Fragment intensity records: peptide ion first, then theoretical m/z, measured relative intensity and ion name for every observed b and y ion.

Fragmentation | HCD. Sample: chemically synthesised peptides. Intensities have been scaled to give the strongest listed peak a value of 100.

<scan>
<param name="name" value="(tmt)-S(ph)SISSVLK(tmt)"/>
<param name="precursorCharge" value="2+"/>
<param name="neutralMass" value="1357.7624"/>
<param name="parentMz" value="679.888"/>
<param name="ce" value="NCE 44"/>
<ions>
  <Peak mz="376.276" intensity="100.0" annotation="y1"/>
  <Peak mz="397.169" intensity="8.0" annotation="b1"/>
  <Peak mz="489.360" intensity="43.0" annotation="y2"/>
  <Peak mz="588.428" intensity="10.0" annotation="y3"/>
  <Peak mz="675.460" intensity="12.0" annotation="y4"/>
  <Peak mz="762.492" intensity="18.0" annotation="y5"/>
  <Peak mz="962.608" intensity="4.0" annotation="y7"/>
</ions>
</scan>

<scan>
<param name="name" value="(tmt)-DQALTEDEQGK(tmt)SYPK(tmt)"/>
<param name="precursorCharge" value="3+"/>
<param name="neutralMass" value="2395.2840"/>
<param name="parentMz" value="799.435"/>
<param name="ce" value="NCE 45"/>
<ions>
  <Peak mz="345.197" intensity="85.0" annotation="b1"/>
  <Peak mz="376.276" intensity="30.0" annotation="y1"/>
  <Peak mz="473.256" intensity="71.0" annotation="b2"/>
  <Peak mz="473.328" intensity="100.0" annotation="y2"/>
  <Peak mz="540.845" intensity="1.0" annotation="y5++"/>
  <Peak mz="544.293" intensity="66.0" annotation="b3"/>
  <Peak mz="569.355" intensity="4.0" annotation="y6++"/>
  <Peak mz="633.385" intensity="2.0" annotation="y7++"/>
  <Peak mz="636.392" intensity="12.0" annotation="y3"/>
  <Peak mz="657.377" intensity="37.0" annotation="b4"/>
  <Peak mz="697.906" intensity="3.0" annotation="y8++"/>
  <Peak mz="723.424" intensity="14.0" annotation="y4"/>
  <Peak mz="758.425" intensity="14.0" annotation="b5"/>
  <Peak mz="837.441" intensity="3.0" annotation="b11++"/>
  <Peak mz="870.464" intensity="3.0" annotation="y11++"/>
  <Peak mz="880.957" intensity="1.0" annotation="b12++"/>
  <Peak mz="887.467" intensity="10.0" annotation="b6"/>
  <Peak mz="1002.494" intensity="30.0" annotation="b7"/>
  <Peak mz="1131.537" intensity="9.0" annotation="b8"/>
  <Peak mz="1137.703" intensity="2.0" annotation="y6"/>
  <Peak mz="1259.595" intensity="5.0" annotation="b9"/>
  <Peak mz="1316.617" intensity="4.0" annotation="b10"/>
</ions>
</scan>

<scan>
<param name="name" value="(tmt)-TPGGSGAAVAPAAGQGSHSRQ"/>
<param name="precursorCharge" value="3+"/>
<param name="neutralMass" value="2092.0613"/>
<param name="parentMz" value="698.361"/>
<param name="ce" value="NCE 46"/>
<ions>
  <Peak mz="264.138" intensity="3.0" annotation="y4++"/>
  <Peak mz="303.178" intensity="6.0" annotation="y2"/>
  <Peak mz="331.218" intensity="51.0" annotation="b1"/>
  <Peak mz="336.165" intensity="2.0" annotation="y6++"/>
  <Peak mz="390.210" intensity="14.0" annotation="y3"/>
  <Peak mz="400.194" intensity="2.0" annotation="y7++"/>
  <Peak mz="428.705" intensity="3.0" annotation="y8++"/>
  <Peak mz="464.223" intensity="4.0" annotation="y9++"/>
  <Peak mz="485.292" intensity="6.0" annotation="b3"/>
  <Peak mz="499.742" intensity="1.0" annotation="y10++"/>
  <Peak mz="527.268" intensity="12.0" annotation="y4"/>
  <Peak mz="542.314" intensity="11.0" annotation="b4"/>
  <Peak mz="548.268" intensity="4.0" annotation="y11++"/>
  <Peak mz="614.300" intensity="7.0" annotation="y5"/>
  <Peak mz="629.346" intensity="9.0" annotation="b5"/>
  <Peak mz="671.322" intensity="23.0" annotation="y6"/>
  <Peak mz="686.367" intensity="100.0" annotation="b6"/>
  <Peak mz="757.404" intensity="90.0" annotation="b7"/>
  <Peak mz="799.381" intensity="7.0" annotation="y7"/>
  <Peak mz="828.441" intensity="95.0" annotation="b8"/>
  <Peak mz="856.402" intensity="27.0" annotation="y8"/>
  <Peak mz="927.439" intensity="28.0" annotation="y9"/>
  <Peak mz="998.476" intensity="19.0" annotation="y10"/>
  <Peak mz="1095.529" intensity="54.0" annotation="y11"/>
  <Peak mz="1166.566" intensity="12.0" annotation="y12"/>
  <Peak mz="1265.635" intensity="2.0" annotation="y13"/>
</ions>
</scan>

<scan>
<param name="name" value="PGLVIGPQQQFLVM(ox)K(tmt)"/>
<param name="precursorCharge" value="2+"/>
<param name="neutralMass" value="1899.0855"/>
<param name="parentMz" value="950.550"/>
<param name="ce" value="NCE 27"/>
<ions>
  <Peak mz="155.081" intensity="10.0" annotation="b2"/>
  <Peak mz="268.166" intensity="51.0" annotation="b3"/>
  <Peak mz="367.234" intensity="100.0" annotation="b4"/>
  <Peak mz="376.276" intensity="16.0" annotation="y1"/>
  <Peak mz="480.318" intensity="45.0" annotation="b5"/>
  <Peak mz="523.311" intensity="23.0" annotation="y2"/>
  <Peak mz="537.340" intensity="20.0" annotation="b6"/>
  <Peak mz="622.380" intensity="16.0" annotation="y3"/>
  <Peak mz="682.384" intensity="19.0" annotation="y9++"/>
  <Peak mz="710.895" intensity="25.0" annotation="y10++"/>
  <Peak mz="735.464" intensity="17.0" annotation="y4"/>
  <Peak mz="762.451" intensity="5.0" annotation="b8"/>
  <Peak mz="767.437" intensity="30.0" annotation="y11++"/>
  <Peak mz="816.971" intensity="7.0" annotation="y12++"/>
  <Peak mz="873.513" intensity="2.0" annotation="y13++"/>
  <Peak mz="882.532" intensity="15.0" annotation="y5"/>
  <Peak mz="890.509" intensity="4.0" annotation="b9"/>
  <Peak mz="1010.591" intensity="10.0" annotation="y6"/>
  <Peak mz="1018.568" intensity="3.0" annotation="b10"/>
  <Peak mz="1138.649" intensity="6.0" annotation="y7"/>
  <Peak mz="1165.636" intensity="2.0" annotation="b11"/>
  <Peak mz="1266.708" intensity="1.0" annotation="y8"/>
  <Peak mz="1278.720" intensity="2.0" annotation="b12"/>
  <Peak mz="1363.760" intensity="18.0" annotation="y9"/>
  <Peak mz="1377.789" intensity="2.0" annotation="b13"/>
  <Peak mz="1420.782" intensity="37.0" annotation="y10"/>
  <Peak mz="1533.866" intensity="9.0" annotation="y11"/>
</ions>
</scan>

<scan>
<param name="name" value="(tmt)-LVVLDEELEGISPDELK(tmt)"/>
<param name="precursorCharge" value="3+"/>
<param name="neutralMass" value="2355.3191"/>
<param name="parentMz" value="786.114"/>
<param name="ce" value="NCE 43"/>
<ions>
  <Peak mz="343.254" intensity="42.0" annotation="b1"/>
  <Peak mz="376.276" intensity="76.0" annotation="y1"/>
  <Peak mz="415.745" intensity="11.0" annotation="y5++"/>
  <Peak mz="442.323" intensity="74.0" annotation="b2"/>
  <Peak mz="459.261" intensity="1.0" annotation="y6++"/>
  <Peak mz="489.360" intensity="45.0" annotation="y2"/>
  <Peak mz="541.391" intensity="85.0" annotation="b3"/>
  <Peak mz="618.402" intensity="44.0" annotation="y3"/>
  <Peak mz="654.475" intensity="47.0" annotation="b4"/>
  <Peak mz="733.429" intensity="28.0" annotation="y4"/>
  <Peak mz="769.502" intensity="100.0" annotation="b5"/>
  <Peak mz="830.482" intensity="55.0" annotation="y5"/>
  <Peak mz="898.545" intensity="57.0" annotation="b6"/>
  <Peak mz="917.514" intensity="34.0" annotation="y6"/>
  <Peak mz="1027.587" intensity="83.0" annotation="b7"/>
  <Peak mz="1087.620" intensity="5.0" annotation="y8"/>
  <Peak mz="1140.671" intensity="8.0" annotation="b8"/>
  <Peak mz="1269.714" intensity="5.0" annotation="b9"/>
  <Peak mz="1326.735" intensity="8.0" annotation="b10"/>
</ions>
</scan>

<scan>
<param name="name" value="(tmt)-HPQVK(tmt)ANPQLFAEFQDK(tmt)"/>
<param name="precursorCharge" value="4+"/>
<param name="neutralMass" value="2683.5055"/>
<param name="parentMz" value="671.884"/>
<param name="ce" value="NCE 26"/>
<ions>
  <Peak mz="246.155" intensity="1.0" annotation="y2++"/>
  <Peak mz="296.674" intensity="8.0" annotation="b3++"/>
  <Peak mz="310.184" intensity="4.0" annotation="y3++"/>
  <Peak mz="346.208" intensity="3.0" annotation="b4++"/>
  <Peak mz="350.227" intensity="6.0" annotation="b5+++"/>
  <Peak mz="367.229" intensity="51.0" annotation="b1"/>
  <Peak mz="373.906" intensity="9.0" annotation="b6+++"/>
  <Peak mz="376.276" intensity="60.0" annotation="y1"/>
  <Peak mz="383.718" intensity="6.0" annotation="y4++"/>
  <Peak mz="411.920" intensity="47.0" annotation="b7+++"/>
  <Peak mz="444.271" intensity="19.0" annotation="b8+++"/>
  <Peak mz="486.958" intensity="70.0" annotation="b9+++"/>
  <Peak mz="491.303" intensity="80.0" annotation="y2"/>
  <Peak mz="524.652" intensity="44.0" annotation="b10+++"/>
  <Peak mz="524.837" intensity="15.0" annotation="b5++"/>
  <Peak mz="557.293" intensity="2.0" annotation="y7++"/>
  <Peak mz="560.356" intensity="19.0" annotation="b6++"/>
  <Peak mz="573.675" intensity="9.0" annotation="b11+++"/>
  <Peak mz="592.340" intensity="2.0" annotation="b3"/>
  <Peak mz="597.354" intensity="5.0" annotation="b12+++"/>
  <Peak mz="617.377" intensity="100.0" annotation="b7++"/>
  <Peak mz="619.361" intensity="60.0" annotation="y3"/>
  <Peak mz="640.368" intensity="5.0" annotation="b13+++"/>
  <Peak mz="665.903" intensity="5.0" annotation="b8++"/>
  <Peak mz="691.409" intensity="2.0" annotation="b4"/>
  <Peak mz="729.933" intensity="89.0" annotation="b9++"/>
  <Peak mz="766.430" intensity="44.0" annotation="y4"/>
  <Peak mz="786.475" intensity="62.0" annotation="b10++"/>
  <Peak mz="860.009" intensity="29.0" annotation="b11++"/>
  <Peak mz="960.049" intensity="28.0" annotation="b13++"/>
  <Peak mz="966.509" intensity="20.0" annotation="y6"/>
  <Peak mz="1033.583" intensity="2.0" annotation="b14++"/>
  <Peak mz="1113.578" intensity="12.0" annotation="y7"/>
  <Peak mz="1119.704" intensity="2.0" annotation="b6"/>
  <Peak mz="1226.662" intensity="3.0" annotation="y8"/>
  <Peak mz="1233.747" intensity="4.0" annotation="b7"/>
</ions>
</scan>

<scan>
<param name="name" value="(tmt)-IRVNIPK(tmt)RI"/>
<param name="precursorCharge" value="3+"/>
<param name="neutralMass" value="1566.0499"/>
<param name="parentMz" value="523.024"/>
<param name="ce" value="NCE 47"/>
<ions>
  <Peak mz="132.102" intensity="4.7" annotation="y1"/>
  <Peak mz="250.181" intensity="17.4" annotation="b2++"/>
  <Peak mz="288.203" intensity="12.8" annotation="y2"/>
  <Peak mz="343.254" intensity="33.7" annotation="b1"/>
  <Peak mz="356.737" intensity="39.5" annotation="b4++"/>
  <Peak mz="371.760" intensity="14.0" annotation="y4++"/>
  <Peak mz="413.279" intensity="16.3" annotation="b5++"/>
  <Peak mz="428.303" intensity="5.8" annotation="y5++"/>
  <Peak mz="461.805" intensity="18.6" annotation="b6++"/>
  <Peak mz="485.324" intensity="100.0" annotation="y6++"/>
  <Peak mz="499.355" intensity="14.0" annotation="b2"/>
  <Peak mz="534.858" intensity="10.5" annotation="y7++"/>
  <Peak mz="598.424" intensity="14.0" annotation="b3"/>
  <Peak mz="612.909" intensity="7.0" annotation="y8++"/>
  <Peak mz="712.467" intensity="26.7" annotation="b4"/>
  <Peak mz="742.514" intensity="17.4" annotation="y4"/>
  <Peak mz="825.551" intensity="17.4" annotation="b5"/>
  <Peak mz="922.604" intensity="8.1" annotation="b6"/>
  <Peak mz="1068.709" intensity="5.8" annotation="y7"/>
</ions>
</scan>

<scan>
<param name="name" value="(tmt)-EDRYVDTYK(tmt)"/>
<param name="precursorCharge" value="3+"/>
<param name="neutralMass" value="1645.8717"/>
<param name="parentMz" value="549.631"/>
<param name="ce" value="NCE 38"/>
<ions>
  <Peak mz="270.173" intensity="2.0" annotation="y2++"/>
  <Peak mz="315.674" intensity="28.0" annotation="b3++"/>
  <Peak mz="359.213" intensity="10.0" annotation="b1"/>
  <Peak mz="376.276" intensity="37.0" annotation="y1"/>
  <Peak mz="397.206" intensity="7.0" annotation="b4++"/>
  <Peak mz="446.740" intensity="7.0" annotation="b5++"/>
  <Peak mz="474.240" intensity="20.0" annotation="b2"/>
  <Peak mz="504.253" intensity="100.0" annotation="b6++"/>
  <Peak mz="539.339" intensity="27.0" annotation="y2"/>
  <Peak mz="554.777" intensity="5.0" annotation="b7++"/>
  <Peak mz="587.327" intensity="16.0" annotation="y7++"/>
  <Peak mz="636.309" intensity="4.0" annotation="b8++"/>
  <Peak mz="640.387" intensity="54.0" annotation="y3"/>
  <Peak mz="644.840" intensity="13.0" annotation="y8++"/>
  <Peak mz="755.414" intensity="21.0" annotation="y4"/>
  <Peak mz="1007.500" intensity="3.0" annotation="b6"/>
  <Peak mz="1017.545" intensity="4.0" annotation="y6"/>
  <Peak mz="1271.611" intensity="1.0" annotation="b8"/>
</ions>
</scan>